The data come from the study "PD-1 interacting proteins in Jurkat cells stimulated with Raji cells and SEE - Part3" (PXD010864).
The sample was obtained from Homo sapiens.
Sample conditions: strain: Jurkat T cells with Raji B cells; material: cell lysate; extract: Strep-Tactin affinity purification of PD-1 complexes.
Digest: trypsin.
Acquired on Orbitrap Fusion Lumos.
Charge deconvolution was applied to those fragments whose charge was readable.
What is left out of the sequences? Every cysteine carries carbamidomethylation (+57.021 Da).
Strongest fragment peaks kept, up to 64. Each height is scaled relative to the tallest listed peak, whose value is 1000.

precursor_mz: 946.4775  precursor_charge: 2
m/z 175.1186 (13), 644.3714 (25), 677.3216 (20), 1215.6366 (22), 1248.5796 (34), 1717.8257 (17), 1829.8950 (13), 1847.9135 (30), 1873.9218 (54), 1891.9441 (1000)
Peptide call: ANLQIDQINTDLNLER + a sodium ion in place of a proton (+21.982 Da) (site open) (low)
Interpreted peaks:
1891.94 → precursor
1248.58 → b11
644.37 → y5
1215.64 → y10
677.32 → b6
1717.83 → b15
175.12 → y1